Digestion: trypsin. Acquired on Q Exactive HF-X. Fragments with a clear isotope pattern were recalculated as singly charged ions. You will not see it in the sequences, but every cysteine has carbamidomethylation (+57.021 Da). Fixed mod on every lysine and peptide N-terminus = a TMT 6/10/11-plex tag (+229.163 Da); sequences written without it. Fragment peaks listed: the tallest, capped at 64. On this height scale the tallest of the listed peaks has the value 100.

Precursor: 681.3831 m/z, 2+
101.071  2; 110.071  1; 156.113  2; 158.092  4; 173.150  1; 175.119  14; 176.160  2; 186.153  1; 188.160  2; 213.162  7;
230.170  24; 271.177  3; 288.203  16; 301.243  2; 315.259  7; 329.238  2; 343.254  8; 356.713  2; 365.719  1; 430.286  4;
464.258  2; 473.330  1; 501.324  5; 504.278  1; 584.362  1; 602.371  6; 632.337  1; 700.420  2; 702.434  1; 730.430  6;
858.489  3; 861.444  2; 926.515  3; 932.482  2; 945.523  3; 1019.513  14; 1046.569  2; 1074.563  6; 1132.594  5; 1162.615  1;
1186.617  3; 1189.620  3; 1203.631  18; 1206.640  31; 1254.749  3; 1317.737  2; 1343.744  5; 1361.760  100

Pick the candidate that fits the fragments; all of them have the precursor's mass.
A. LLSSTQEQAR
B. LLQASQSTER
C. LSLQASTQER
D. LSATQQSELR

LSATQQSELR (D). The matched b and y ions number 3 for A, 3 for B, 5 for C and 15 for D.

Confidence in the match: 99%
Fragment ions:
y_1 +R 175.119
y_2 +L 288.203
y_4 +SE 504.278
y_5 +Q 632.337
y_7 +TQ 861.444
y_8 +A 932.482
y_9 +S 1019.513
b_1 +L 343.254
b_2 +S 430.286
b_3 +A 501.324
b_4 +T 602.371
b_5 +Q 730.430
b_6 +Q 858.489
b_7 +S 945.523
b_8 +E 1074.563
y_1-NH3 158.092
y_2-NH3 271.177
b_4-H2O 584.362
a_1 315.259
a_3 473.330
a_5 702.434
a_8 1046.569
prec 1361.760
Q immonium 101.071
whole tag 230.170